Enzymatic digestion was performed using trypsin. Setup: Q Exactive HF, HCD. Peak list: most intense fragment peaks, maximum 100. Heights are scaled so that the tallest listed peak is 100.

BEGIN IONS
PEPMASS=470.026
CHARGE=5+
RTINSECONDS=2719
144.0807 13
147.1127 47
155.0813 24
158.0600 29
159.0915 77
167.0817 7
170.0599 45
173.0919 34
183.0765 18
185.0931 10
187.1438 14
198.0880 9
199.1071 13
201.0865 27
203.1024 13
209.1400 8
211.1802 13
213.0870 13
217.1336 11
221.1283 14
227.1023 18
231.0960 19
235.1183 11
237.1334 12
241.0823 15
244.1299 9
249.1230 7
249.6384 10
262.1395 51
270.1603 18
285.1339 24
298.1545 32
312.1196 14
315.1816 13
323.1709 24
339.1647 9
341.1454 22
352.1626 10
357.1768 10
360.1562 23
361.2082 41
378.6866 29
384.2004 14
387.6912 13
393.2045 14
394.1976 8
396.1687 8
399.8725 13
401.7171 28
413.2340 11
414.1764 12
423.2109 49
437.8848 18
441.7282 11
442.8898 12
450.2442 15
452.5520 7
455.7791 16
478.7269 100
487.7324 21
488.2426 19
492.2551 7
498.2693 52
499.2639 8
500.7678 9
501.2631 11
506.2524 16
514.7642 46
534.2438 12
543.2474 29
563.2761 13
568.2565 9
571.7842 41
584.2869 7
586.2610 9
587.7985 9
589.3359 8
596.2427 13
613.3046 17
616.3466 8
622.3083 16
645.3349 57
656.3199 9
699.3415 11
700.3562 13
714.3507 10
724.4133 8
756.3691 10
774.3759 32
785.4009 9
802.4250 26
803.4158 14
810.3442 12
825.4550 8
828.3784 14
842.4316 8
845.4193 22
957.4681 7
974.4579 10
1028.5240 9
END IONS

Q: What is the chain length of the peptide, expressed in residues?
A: Number of residues: 19.

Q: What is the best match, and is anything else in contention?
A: WKKPFDPENTEEAEFHVDK
Match confidence: very strong, 99%

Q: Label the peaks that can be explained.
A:
478.7269	y8-H2O++
159.0915	imm(W)
645.3349	y5
498.2693	y4
262.1395	y2
423.2109	y7++
147.1127	y1
514.7642	b8++
571.7842	b9++
361.2082	y3
173.0919	EA-CO internal
298.1545	b2-NH3
774.3759	y6
543.2474	y9-H2O++
378.6866	y6-H2O++
401.7171	b6++
201.0865	EA internal
802.4250	b6
285.1339	FH internal
323.1709	y5++
360.1562	PFD internal
845.4193	y7
341.1454	PEN internal
487.7324	y8++
231.0960	TE internal
227.1023	PE internal
183.0765	EA-H2O internal
613.3046	b10-H2O++
622.3083	b10++
506.2524	b8-NH3++
450.2442	b7++
384.2004	FHV internal
393.2045	b6-NH3++
203.1024	TE-CO internal
387.6912	y6++
563.2761	b9-NH3++
213.0870	DP internal
315.1816	b2
199.1071	PE-CO internal
237.1334	HV internal
414.1764	EFH internal
441.7282	b7-NH3++
352.1626	HVD internal
249.6384	y4++
185.0931	DP-CO internal
756.3691	y6-H2O
974.4579	y8
785.4009	b6-NH3
244.1299	y2-H2O
1028.5240	b8
209.1400	HV-CO internal
396.1687	EFH-H2O internal

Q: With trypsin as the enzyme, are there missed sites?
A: 1 left uncut: after K2.

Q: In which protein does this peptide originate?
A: Alpha-1-antitrypsin 1-2 (Serpina1b, P22599), residues 212 to 230.

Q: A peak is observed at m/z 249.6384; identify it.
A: The peak at m/z 249.6384 is y4++: the last 4 residues (HVDK), charge 2+.

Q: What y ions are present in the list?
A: y1, y2, y3, y4, y5, y6, y7 and y8.